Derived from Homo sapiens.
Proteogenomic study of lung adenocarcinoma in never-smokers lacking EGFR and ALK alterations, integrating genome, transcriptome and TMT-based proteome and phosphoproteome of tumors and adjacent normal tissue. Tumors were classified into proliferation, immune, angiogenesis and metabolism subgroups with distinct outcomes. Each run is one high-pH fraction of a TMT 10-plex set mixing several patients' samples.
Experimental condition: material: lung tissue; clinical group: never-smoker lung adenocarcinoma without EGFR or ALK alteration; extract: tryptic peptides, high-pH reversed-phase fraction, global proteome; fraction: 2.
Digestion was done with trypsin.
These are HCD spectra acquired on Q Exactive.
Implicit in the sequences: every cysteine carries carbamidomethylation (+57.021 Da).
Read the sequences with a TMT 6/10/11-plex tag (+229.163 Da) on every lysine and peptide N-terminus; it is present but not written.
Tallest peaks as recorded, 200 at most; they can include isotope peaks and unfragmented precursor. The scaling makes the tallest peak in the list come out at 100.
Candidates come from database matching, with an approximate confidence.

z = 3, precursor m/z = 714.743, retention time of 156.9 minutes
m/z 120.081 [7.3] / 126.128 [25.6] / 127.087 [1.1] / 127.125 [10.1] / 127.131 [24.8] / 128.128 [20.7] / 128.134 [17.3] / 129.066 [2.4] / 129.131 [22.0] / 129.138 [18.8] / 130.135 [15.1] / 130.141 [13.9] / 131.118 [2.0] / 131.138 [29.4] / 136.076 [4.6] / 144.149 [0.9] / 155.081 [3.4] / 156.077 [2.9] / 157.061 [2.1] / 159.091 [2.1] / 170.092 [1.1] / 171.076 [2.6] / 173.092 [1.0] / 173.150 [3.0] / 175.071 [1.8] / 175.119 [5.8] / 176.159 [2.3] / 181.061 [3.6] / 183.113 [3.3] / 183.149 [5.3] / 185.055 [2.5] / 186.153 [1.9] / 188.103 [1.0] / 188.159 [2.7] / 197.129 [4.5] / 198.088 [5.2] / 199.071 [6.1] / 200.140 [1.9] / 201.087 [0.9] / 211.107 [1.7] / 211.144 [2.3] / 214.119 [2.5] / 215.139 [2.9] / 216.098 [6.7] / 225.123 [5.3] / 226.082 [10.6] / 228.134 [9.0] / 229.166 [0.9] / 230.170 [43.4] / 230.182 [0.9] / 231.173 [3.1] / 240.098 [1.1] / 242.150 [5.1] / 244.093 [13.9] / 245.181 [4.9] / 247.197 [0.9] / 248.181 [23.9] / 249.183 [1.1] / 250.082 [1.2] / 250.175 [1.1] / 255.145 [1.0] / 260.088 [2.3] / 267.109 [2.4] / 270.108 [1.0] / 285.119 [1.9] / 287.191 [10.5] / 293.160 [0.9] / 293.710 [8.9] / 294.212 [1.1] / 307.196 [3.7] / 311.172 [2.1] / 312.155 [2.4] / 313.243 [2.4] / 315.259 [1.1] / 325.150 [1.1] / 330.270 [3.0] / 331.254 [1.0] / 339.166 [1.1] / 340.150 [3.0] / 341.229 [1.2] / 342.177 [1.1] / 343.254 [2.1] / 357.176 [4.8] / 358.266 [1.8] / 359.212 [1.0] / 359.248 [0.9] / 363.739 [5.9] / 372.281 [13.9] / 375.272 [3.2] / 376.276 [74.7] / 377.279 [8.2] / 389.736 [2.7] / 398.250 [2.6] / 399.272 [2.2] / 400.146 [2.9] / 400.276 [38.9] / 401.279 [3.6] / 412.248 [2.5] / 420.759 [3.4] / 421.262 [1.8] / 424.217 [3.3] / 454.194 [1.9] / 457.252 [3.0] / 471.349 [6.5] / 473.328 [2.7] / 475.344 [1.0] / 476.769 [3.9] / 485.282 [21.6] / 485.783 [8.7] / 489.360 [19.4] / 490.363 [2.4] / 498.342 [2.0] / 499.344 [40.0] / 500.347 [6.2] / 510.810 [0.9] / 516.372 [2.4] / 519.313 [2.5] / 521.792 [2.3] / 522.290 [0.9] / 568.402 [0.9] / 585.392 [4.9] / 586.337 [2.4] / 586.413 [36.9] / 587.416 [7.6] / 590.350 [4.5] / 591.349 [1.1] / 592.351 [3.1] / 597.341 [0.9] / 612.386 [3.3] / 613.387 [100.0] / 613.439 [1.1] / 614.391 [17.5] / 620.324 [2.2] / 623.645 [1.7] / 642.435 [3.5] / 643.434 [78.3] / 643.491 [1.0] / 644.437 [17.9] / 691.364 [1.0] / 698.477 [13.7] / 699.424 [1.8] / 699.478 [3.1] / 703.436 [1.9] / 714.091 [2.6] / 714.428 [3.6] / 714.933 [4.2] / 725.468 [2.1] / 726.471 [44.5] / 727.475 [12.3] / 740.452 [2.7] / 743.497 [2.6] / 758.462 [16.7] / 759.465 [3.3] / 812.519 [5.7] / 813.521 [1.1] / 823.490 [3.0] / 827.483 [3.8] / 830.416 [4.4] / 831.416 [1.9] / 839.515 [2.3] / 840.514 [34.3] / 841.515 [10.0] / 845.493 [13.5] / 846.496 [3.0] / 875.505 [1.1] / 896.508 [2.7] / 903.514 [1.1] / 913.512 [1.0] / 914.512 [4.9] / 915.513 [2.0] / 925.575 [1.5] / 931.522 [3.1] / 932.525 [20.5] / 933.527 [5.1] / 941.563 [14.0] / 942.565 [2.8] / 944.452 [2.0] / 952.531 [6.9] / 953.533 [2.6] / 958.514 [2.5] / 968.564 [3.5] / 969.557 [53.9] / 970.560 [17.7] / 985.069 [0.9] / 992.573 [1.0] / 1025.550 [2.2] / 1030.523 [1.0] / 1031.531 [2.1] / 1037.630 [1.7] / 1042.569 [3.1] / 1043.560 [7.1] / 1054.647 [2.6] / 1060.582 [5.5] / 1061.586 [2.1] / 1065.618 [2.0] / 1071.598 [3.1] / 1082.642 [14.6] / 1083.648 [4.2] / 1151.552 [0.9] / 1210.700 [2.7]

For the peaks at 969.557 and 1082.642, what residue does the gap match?
A gap of 113.085 fits leucine or isoleucine (L/I), residue mass 113.084.

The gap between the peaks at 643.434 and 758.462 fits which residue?
The gap amounts to 115.028; the matching residue is aspartate (D) at residue mass 115.027.

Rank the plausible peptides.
{"GIVNLNELQSSDGPLK": "almost certain"}

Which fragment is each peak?
126.128 [reporter ion] | 127.087 [internal GP-28] | 127.125 [reporter ion] | 127.131 [reporter ion] | 128.128 [reporter ion] | 128.134 [reporter ion] | 129.131 [reporter ion] | 129.138 [reporter ion] | 130.135 [reporter ion] | 130.141 [reporter ion] | 131.138 [reporter ion] | 155.081 [internal GP] | 157.061 [internal SS-18] | 175.071 [internal SS] | 183.149 [internal PL-28] | 188.103 [internal QS-28] | 198.088 [internal QS-18] | 200.140 [internal NL-28] | 211.144 [internal PL] | 214.119 [internal VN] | 216.098 [internal QS] | 226.082 [internal NE-18] | 228.134 [internal NL] | 230.170 [whole tag] | 231.173 [whole tag 13C] | 242.150 [internal LQ] | 244.093 [internal NE] | 245.181 [y2^2] | 260.088 [internal SDG] | 270.108 [internal DGP] | 287.191 [b1] | 293.710 [y3^2] | 294.212 [y3^2 13C] | 339.166 [internal LNE-18] | 342.177 [internal NLN] | 357.176 [internal LNE] | 358.266 [y1-18] | 359.248 [y1-17] | 372.281 [a2] | 376.276 [y1] | 377.279 [y1 13C] | 400.276 [b2] | 401.279 [b2 13C] | 471.349 [a3] | 489.360 [y2] | 490.363 [y2 13C] | 499.344 [b3] | 500.347 [b3 13C] | 521.792 [y8-18^2] | 522.290 [y8-18^2 13C] | 568.402 [y3-18] | 585.392 [a4] | 586.413 [y3] | 587.416 [y3 13C] | 613.387 [b4] | 614.391 [b4 13C] | 643.434 [y4] | 644.437 [y4 13C] | 698.477 [a5] | 699.478 [a5 13C] | 726.471 [b5] | 727.475 [b5 13C] | 740.452 [y5-18] | 758.462 [y5] | 759.465 [y5 13C] | 812.519 [a6] | 813.521 [a6 13C] | 823.490 [b6-17] | 827.483 [y6-18] | 840.514 [b6] | 841.515 [b6 13C] | 845.493 [y6] | 846.496 [y6 13C] | 914.512 [y7-18] | 915.513 [y7-18 13C] | 932.525 [y7] | 933.527 [y7 13C] | 941.563 [a7] | 942.565 [a7 13C] | 952.531 [b7-17] | 953.533 [b7-17 13C] | 969.557 [b7] | 970.560 [b7 13C] | 1042.569 [y8-18] | 1043.560 [y8-17] | 1054.647 [a8] | 1060.582 [y8] | 1061.586 [y8 13C] | 1065.618 [b8-17] | 1082.642 [b8] | 1083.648 [b8 13C] | 1210.700 [b9]

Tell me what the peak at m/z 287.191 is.
Ion: b1. m/z: 287.191. Corresponds to the first residue (G), charge 1+.

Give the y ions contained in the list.
y1, y2, y3, y4, y5, y6, y7 and y8.

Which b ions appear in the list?
b1, b2, b3, b4, b5, b6, b7, b8 and b9.

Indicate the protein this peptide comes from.
All trans-polyprenyl-diphosphate synthase PDSS2 (PDSS2, Q86YH6), residues 164 to 179.